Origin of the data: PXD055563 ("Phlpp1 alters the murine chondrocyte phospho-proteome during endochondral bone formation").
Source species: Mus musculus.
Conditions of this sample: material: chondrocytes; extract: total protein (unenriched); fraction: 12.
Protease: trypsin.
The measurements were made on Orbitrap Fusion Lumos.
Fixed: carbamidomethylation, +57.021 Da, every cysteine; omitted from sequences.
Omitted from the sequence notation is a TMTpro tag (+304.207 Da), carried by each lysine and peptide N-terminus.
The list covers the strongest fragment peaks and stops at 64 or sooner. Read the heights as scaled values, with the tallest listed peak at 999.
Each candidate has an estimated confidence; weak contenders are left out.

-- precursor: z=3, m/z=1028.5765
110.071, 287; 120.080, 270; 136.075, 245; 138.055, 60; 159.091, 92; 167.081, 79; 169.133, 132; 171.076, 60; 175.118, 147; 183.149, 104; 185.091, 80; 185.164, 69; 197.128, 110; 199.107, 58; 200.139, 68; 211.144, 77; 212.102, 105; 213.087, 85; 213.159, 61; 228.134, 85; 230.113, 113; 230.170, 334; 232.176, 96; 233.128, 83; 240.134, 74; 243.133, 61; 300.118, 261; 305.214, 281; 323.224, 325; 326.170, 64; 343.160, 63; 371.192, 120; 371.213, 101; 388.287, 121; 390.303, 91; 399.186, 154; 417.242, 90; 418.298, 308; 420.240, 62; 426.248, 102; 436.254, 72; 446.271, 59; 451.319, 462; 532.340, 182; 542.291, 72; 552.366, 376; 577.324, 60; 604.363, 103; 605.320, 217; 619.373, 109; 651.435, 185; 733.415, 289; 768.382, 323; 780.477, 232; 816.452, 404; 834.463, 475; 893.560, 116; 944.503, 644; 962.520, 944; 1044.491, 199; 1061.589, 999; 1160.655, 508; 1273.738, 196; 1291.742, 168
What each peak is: y1 +K = 451.32, y2 +T = 552.37, y3 +V = 651.44, y4 +E = 780.48, y5 +L = 893.56, y9 = 1291.74, b1 +L = 418.30, b2 +N = 532.34, b3 +S = 619.37, b4 +N = 733.42, b5 +T = 834.46, b6 +Q = 962.52, b7 +V = 1061.59, b8 +V = 1160.66, b9 +L = 1273.74, b5-H2O = 816.45, b6-H2O = 944.50, a1 = 390.30, PS-H2O internal = 167.08, PS internal = 185.09, VL-CO internal = 185.16, QV-CO internal = 200.14, TQ-H2O internal = 212.10, VL internal = 213.16, QV internal = 228.13, TQ internal = 230.11, LE internal = 243.13, PSD internal = 300.12, PSDV internal = 399.19, whole tag = 305.21
Putative IDs: {"LNSNTQVVLLSATM(ox)PSDVLEVTK": "99%"}
Modifications: oxidation on M14 | Calculated monoisotopic mass: 3082.7081 Da | Precursor mass error: -0.1 ppm | From protein: Eukaryotic initiation factor 4A-I (Eif4a1, P60843) | Residues: 203-225 | Neutral mass: 3082.708 Da | Order not fixed by the main ion series: L10-M14, P15-V18